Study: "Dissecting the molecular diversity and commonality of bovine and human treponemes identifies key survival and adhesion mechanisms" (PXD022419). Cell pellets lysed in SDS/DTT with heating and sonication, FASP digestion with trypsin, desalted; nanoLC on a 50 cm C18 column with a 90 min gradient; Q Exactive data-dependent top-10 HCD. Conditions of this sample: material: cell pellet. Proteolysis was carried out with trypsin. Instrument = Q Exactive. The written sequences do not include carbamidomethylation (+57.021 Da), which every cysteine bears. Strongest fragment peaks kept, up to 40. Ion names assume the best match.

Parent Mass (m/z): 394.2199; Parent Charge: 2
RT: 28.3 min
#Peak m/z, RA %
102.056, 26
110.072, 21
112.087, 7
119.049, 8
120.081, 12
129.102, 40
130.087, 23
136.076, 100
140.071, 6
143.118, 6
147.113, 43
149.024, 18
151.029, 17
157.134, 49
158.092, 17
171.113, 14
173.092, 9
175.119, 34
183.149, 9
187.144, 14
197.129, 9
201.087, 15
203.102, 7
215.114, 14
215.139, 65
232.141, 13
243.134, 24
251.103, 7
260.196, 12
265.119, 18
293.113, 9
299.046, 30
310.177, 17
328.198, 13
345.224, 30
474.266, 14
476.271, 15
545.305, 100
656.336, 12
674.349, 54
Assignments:
102.056	imm. E
112.087	imm. R-NH3
143.118	LG-CO internal
158.092	y1-NH3
171.113	LG internal
173.092	EA-CO internal
175.119	y1
201.087	EA internal
215.114	y2-NH3
215.139	a2
232.141	y2
243.134	b2
328.198	y3-NH3
345.224	y3
474.266	y4
545.305	y5
656.336	y6-H2O
674.349	y6
ID: LEAELGR, probability 99%
Error: +2.1 ppm | Matched intensity: 49% | Bond coverage: 6 of 6 | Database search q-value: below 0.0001 | Neutral mass: 786.425 Da | Residues the ladder does not order: none